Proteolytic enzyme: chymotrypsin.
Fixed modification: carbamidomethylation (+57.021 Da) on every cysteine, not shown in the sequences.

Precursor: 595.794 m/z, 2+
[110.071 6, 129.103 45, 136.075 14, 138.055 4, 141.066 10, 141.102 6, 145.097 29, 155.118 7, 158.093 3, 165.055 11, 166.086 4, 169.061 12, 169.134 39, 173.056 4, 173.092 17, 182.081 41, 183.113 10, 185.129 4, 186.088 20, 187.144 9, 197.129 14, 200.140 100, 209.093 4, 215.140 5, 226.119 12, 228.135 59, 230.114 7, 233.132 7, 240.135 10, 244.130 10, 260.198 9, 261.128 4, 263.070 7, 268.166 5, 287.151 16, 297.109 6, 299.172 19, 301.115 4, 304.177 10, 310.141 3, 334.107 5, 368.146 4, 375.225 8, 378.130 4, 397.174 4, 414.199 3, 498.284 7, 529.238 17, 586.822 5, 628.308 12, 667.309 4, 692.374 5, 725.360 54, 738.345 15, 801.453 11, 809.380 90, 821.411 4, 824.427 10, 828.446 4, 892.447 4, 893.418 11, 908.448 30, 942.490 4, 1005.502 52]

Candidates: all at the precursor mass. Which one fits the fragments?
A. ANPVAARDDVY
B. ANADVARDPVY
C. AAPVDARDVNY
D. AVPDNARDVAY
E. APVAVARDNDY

Choice A (ANPVAARDDVY).

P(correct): 99%
Peak identities:
182.08  y(1)
667.31  y(5)
738.35  y(6)
809.38  y(7)
908.45  y(8)
1005.50  y(9)
186.09  b(2)
169.06  b(2)-NH3
893.42  b(9)-NH3
158.09  a(2)
268.17  int. PVA
136.08  imm Y